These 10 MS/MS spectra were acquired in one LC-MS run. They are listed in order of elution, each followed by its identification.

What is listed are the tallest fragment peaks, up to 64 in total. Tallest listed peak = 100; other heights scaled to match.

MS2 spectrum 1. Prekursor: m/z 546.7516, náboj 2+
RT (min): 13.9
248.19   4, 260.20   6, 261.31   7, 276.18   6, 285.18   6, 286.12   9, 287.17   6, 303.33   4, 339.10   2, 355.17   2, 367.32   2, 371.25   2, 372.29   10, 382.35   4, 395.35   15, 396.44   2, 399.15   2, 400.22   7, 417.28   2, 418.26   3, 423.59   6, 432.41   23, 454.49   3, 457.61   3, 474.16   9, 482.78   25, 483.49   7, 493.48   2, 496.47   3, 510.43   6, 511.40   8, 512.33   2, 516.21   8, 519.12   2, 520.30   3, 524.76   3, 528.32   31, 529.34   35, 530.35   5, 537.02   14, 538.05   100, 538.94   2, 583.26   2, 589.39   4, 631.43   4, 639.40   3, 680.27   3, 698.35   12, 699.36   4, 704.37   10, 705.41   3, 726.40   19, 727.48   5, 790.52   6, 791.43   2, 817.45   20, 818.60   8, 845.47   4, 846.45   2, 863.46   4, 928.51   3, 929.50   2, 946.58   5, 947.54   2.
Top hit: GATHSEDFTK, very strong, 99%
PTMs: none; Chemical formula: C46H69N13O18; Monoisotopic mass: 1091.4884 Da; Backbone bonds with an ion: 7 of 9; Order not fixed by the main ion series: G1-A2, T9-K10
Explained peaks: 538.05 precursor-18^2+, 482.78 y(8)^2+, 432.41 y(7)^2+, 817.45 a(8), 726.40 y(6), 395.35 y(3), 698.35 b(7), 510.43 y(4), 727.48 y(6) isotope, 699.36 b(7) isotope, 863.46 y(7), 248.19 y(2), 928.51 b(9)-18, 639.40 y(5), 680.27 b(7)-18, 583.26 b(6), 367.32 b(4), 396.44 y(3) isotope, 929.50 b(9)-18 isotope

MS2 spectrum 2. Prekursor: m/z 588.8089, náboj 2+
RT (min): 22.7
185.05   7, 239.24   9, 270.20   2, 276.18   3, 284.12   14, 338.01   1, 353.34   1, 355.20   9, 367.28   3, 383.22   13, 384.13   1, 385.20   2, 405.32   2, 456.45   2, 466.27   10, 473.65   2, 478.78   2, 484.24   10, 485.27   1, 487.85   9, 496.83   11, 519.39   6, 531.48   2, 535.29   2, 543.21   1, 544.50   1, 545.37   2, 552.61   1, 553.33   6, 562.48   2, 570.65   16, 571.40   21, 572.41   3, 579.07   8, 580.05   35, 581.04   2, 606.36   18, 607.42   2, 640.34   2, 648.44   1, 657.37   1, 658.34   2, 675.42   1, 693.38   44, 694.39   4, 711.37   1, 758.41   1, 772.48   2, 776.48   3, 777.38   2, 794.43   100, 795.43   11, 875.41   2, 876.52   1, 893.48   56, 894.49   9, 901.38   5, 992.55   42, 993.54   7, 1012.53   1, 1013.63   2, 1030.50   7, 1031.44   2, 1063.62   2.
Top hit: IAVVTSSNEEK, very strong, 99%
PTMs: none; Chemical formula: C49H85N13O20; Monoisotopic mass: 1175.6034 Da; Backbone bonds with an ion: 10 of 10; Order not fixed by the main ion series: none
Explained peaks: 794.43 y(7), 893.48 y(8), 693.38 y(6), 992.55 y(9), 580.05 precursor-18^2+, 571.40 b(6), 606.36 y(5), 284.12 b(3), 383.22 b(4), 795.43 y(7) isotope, 496.83 y(9)^2+, 466.27 b(5)-18, 484.24 b(5), 355.20 a(4), 894.49 y(8) isotope, 487.85 y(9)-18^2+, 1030.50 b(10), 185.05 b(2), 993.54 y(9) isotope, 519.39 y(4), 553.33 b(6)-18, 901.38 b(9), 694.39 y(6) isotope, 572.41 b(6) isotope, 276.18 y(2), 776.48 y(7)-18, 658.34 b(7), 405.32 y(3), 1063.62 y(10), 456.45 a(5), 607.42 y(5) isotope, 1031.44 b(10) isotope, 772.48 b(8), 384.13 b(4) isotope, 485.27 b(5) isotope

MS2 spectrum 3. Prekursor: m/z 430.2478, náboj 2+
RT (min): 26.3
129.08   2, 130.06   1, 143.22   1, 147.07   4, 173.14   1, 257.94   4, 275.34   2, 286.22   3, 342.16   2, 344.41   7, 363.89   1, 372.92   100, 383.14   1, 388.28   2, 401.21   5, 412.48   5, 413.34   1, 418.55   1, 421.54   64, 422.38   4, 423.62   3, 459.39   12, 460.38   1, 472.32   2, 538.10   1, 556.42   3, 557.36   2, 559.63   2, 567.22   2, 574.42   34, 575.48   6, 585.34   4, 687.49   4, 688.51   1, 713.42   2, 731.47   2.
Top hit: DGIDALKK, very strong, 99%
PTMs: none; Chemical formula: C37H66N10O13; Monoisotopic mass: 858.4811 Da; Backbone bonds with an ion: 7 of 7; Order not fixed by the main ion series: none
Explained peaks: 372.92 y(7)^2+, 421.54 precursor-18^2+, 574.42 y(5), 459.39 y(4), 344.41 y(6)^2+, 575.48 y(5) isotope, 401.21 b(4), 585.34 b(6), 687.49 y(6), 147.07 y(1), 556.42 y(5)-18, 286.22 b(3), 275.34 y(2), 388.28 y(3), 472.32 b(5), 129.08 y(1)-18, 713.42 b(7), 460.38 y(4) isotope, 688.51 y(6) isotope, 173.14 b(2)

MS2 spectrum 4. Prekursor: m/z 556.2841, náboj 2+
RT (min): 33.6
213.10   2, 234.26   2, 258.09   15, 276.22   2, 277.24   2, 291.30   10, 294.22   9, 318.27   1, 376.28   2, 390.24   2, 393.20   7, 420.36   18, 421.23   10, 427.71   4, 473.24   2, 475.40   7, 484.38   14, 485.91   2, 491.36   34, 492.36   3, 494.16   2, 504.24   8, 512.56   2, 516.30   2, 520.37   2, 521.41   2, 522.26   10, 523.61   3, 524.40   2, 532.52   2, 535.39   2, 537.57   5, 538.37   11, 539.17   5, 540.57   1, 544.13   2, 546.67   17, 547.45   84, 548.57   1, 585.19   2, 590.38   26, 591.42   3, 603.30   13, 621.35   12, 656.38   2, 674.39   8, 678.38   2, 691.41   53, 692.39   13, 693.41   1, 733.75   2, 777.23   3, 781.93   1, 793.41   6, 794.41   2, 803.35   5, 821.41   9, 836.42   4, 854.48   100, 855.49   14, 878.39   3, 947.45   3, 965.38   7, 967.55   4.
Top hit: SGIYTVAEGSK, very strong, 99%
PTMs: none; Chemical formula: C48H78N12O18; Monoisotopic mass: 1110.5557 Da; Backbone bonds with an ion: 9 of 10; Order not fixed by the main ion series: S1-G2
Explained peaks: 854.48 y(8), 547.45 precursor-18^2+, 691.41 y(7), 491.36 y(5), 590.38 y(6), 420.36 y(4), 258.09 b(3), 484.38 y(9)^2+, 855.49 y(8) isotope, 603.30 b(6)-18, 692.39 b(7), 621.35 b(6), 522.26 b(5), 291.30 y(3), 421.23 b(4), 821.41 b(8), 674.39 b(7)-18 or y(7)-17, 504.24 b(5)-18, 965.38 b(10), 393.20 a(4), 793.41 a(8), 803.35 b(8)-18, 836.42 y(8)-18, 967.55 y(9), 427.71 y(8)^2+, 492.36 y(5) isotope, 947.45 b(10)-18, 878.39 b(9), 591.42 y(6) isotope, 693.41 b(7) isotope

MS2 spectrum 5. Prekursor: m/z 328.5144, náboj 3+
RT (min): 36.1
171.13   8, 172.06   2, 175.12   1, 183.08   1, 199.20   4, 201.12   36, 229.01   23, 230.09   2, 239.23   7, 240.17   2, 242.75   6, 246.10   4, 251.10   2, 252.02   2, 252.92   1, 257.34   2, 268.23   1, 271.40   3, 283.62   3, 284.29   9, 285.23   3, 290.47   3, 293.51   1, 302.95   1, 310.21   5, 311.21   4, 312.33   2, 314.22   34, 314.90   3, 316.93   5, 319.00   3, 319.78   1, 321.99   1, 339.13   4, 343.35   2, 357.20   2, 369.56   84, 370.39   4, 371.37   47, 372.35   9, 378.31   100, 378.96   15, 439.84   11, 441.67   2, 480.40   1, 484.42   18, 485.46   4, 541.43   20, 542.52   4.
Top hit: DIQFHPVK, very strong, 98%
PTMs: none; Chemical formula: C46H70N12O12; Monoisotopic mass: 982.5236 Da; Backbone bonds with an ion: 3 of 7; Order not fixed by the main ion series: D1-I2, F4-P6, V7-K8
Explained peaks: 378.31 y(6)^2+, 369.56 b(6)^2+, 201.12 a(2), 314.22 y(5)^2+, 229.01 b(2), 339.13 b(3)-18, 246.10 y(2)

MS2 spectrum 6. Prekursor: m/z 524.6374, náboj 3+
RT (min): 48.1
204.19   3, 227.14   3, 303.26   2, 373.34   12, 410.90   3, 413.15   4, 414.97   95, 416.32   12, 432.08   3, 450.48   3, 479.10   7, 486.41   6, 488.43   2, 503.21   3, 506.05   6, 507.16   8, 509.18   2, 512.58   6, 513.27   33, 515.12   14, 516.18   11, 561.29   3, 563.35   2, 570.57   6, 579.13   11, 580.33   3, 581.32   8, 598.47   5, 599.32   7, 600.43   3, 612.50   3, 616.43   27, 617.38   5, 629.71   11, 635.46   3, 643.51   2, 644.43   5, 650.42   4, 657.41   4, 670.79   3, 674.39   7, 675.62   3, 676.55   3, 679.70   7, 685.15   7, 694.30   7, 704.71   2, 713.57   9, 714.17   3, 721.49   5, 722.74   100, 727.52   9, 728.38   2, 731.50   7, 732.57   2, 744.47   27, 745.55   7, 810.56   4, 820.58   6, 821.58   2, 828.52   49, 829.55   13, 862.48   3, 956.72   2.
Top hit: KGESTLKPSIDLVGK, very strong, 99%
PTMs: none; Chemical formula: C69H122N18O23; Monoisotopic mass: 1570.8930 Da; Backbone bonds with an ion: 10 of 14; Order not fixed by the main ion series: G2-E3, S4-T5, I10-D11, G14-K15
Explained peaks: 722.74 y(14)^2+, 414.97 y(8)^2+, 828.52 y(8), 616.43 b(6), 744.47 b(7), 829.55 y(8) isotope, 416.32 y(4), 629.71 y(12)^2+, 579.13 b(11)^2+, 713.57 b(14)^2+ or y(14)-18^2+, 599.32 b(6)-17, 745.55 b(7) isotope, 731.50 y(7), 644.43 y(6), 617.38 b(6) isotope, 600.43 b(6)-17 isotope, 204.19 y(2), 503.21 b(5), 635.46 b(12)^2+, 732.57 y(7) isotope, 303.26 y(3), 956.72 y(9)

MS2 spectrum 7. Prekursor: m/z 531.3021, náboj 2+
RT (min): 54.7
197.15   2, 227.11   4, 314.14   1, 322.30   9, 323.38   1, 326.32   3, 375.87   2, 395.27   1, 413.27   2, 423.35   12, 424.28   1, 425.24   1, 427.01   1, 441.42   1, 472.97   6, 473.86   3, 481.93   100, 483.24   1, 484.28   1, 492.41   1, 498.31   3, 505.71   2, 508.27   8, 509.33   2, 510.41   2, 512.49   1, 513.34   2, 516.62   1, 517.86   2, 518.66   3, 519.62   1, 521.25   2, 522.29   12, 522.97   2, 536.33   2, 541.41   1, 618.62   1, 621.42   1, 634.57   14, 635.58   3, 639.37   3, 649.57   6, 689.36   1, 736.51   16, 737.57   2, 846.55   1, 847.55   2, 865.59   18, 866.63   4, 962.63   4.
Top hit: VPESIITFR, very strong, 99%
PTMs: none; Chemical formula: C49H80N12O14; Monoisotopic mass: 1060.5917 Da; Backbone bonds with an ion: 7 of 8; Order not fixed by the main ion series: F8-R9
Explained peaks: 481.93 y(8)^2+, 865.59 y(7), 736.51 y(6), 522.29 precursor-18^2+, 423.35 y(3), 322.30 y(2), 508.27 b(5)-18, 472.97 y(8)-18^2+, 649.57 y(5), 962.63 y(8), 866.63 y(7) isotope, 326.32 b(3), 639.37 b(6), 498.31 a(5), 197.15 b(2), 536.33 y(4), 737.57 y(6) isotope, 847.55 y(7)-18, 509.33 b(5)-18 isotope, 424.28 y(3) isotope

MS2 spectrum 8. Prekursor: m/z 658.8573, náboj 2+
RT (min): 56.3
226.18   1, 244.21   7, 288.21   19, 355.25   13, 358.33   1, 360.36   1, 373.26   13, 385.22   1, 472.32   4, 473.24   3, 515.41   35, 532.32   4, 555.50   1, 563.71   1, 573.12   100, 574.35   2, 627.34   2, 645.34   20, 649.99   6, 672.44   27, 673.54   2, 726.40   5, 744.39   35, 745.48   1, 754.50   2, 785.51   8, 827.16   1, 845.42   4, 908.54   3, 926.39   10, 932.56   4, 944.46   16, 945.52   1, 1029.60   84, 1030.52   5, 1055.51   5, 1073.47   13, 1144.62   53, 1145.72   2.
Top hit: TADPFIVTVEPK, very strong, 99%
PTMs: none; Chemical formula: C61H97N13O19; Monoisotopic mass: 1315.7024 Da; Backbone bonds with an ion: 9 of 11; Order not fixed by the main ion series: T1-A2, P11-K12
Explained peaks: 573.12 y(10)^2+, 1029.60 y(9), 1144.62 y(10), 744.39 b(7), 515.41 y(9)^2+, 672.44 y(6), 645.34 b(6), 288.21 b(3), 944.46 b(9), 1073.47 b(10), 373.26 y(3), 355.25 y(3)-18, 926.39 b(9)-18, 785.51 y(7), 244.21 y(2), 649.99 precursor-18^2+, 1055.51 b(10)-18, 1030.52 y(9) isotope, 726.40 b(7)-18, 472.32 y(4), 932.56 y(8), 532.32 b(5), 845.42 b(8), 1145.72 y(10) isotope, 627.34 b(6)-18, 673.54 y(6) isotope, 745.48 b(7) isotope, 945.52 b(9) isotope, 226.18 y(2)-18, 385.22 b(4)

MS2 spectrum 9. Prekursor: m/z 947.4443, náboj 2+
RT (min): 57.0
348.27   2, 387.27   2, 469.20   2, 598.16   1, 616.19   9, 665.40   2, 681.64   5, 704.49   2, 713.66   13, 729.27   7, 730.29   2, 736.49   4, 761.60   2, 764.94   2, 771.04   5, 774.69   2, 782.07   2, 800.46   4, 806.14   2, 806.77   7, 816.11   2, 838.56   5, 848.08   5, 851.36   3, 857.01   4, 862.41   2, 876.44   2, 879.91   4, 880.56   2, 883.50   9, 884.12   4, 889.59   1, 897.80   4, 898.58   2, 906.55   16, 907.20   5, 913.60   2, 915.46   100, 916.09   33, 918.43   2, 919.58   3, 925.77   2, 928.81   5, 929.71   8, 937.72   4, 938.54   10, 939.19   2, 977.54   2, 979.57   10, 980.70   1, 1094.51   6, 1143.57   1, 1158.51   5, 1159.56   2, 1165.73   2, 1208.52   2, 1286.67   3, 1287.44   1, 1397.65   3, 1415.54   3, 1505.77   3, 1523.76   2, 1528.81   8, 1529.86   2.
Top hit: [Gln->pyro-Glu]-QIEDM[Oxidation]LADKDKEIM[Oxidation]TV, very strong, 99%
PTMs: cyclisation to pyroglutamate on the N-terminus, oxidation on M5 and oxidation on M14; Chemical formula: C79H132N18O31S2; Monoisotopic mass: 1892.8747 Da; Backbone bonds with an ion: 11 of 15; Order not fixed by the main ion series: Q1-E3, M14-V16
Explained peaks: 915.46 b(8), 713.66 y(12)^2+, 938.54 precursor-18^2+, 979.57 y(8), 616.19 b(5), 1528.81 b(13), 729.27 b(6), 1094.51 y(9), 1158.51 b(10), 771.04 y(13)^2+, 736.49 y(6), 800.46 b(7), 851.36 y(7), 1397.65 b(12)-18, 1415.54 b(12), 1286.67 b(11), 1165.73 y(10), 1529.86 b(13) isotope, 1159.56 b(10) isotope, 730.29 b(6) isotope, 980.70 y(8) isotope

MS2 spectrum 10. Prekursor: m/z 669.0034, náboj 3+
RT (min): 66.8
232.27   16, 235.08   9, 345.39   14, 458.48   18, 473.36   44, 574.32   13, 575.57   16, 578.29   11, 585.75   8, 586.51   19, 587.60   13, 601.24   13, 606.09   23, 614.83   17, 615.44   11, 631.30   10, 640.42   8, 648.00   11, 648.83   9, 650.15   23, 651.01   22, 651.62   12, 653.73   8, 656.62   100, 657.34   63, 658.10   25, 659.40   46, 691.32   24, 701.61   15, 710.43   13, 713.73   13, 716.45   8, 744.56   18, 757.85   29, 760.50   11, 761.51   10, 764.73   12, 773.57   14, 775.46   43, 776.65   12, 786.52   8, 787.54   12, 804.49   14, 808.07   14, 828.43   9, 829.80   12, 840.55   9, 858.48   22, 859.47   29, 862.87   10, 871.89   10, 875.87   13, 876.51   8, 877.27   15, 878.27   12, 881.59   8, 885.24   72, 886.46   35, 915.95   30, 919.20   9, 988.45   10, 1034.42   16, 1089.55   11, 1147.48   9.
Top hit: VYNQGEIDDLNASINALR, very strong, 98%
PTMs: none; Chemical formula: C85H137N25O31; Monoisotopic mass: 2003.9912 Da; Backbone bonds with an ion: 10 of 17; Order not fixed by the main ion series: V1-Y2, N3-E6, A12-S13, N15-A16
Explained peaks: 473.36 y(4), 915.95 b(17)^2+, 859.47 b(16)^2+, 691.32 b(6), 858.48 y(8), 586.51 y(5), 744.56 y(7), 1034.42 b(9), 701.61 b(13)-18^2+, 804.49 b(7), 601.24 y(11)^2+, 710.43 b(13)^2+, 574.32 b(10)^2+, 871.89 y(16)^2+, 631.30 b(11)^2+, 840.55 y(8)-18, 1147.48 b(10), 786.52 b(7)-18

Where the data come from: Organism of origin: Bacteroides thetaiotaomicron. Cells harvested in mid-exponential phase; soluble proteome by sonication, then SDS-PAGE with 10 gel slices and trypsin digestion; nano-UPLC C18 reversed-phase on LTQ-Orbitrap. Conditions of this sample: strain: 3731. Protease used: trypsin. Instrument: LTQ Orbitrap Classic, CID. MS2 resolution: low (0.5 m/z tolerance).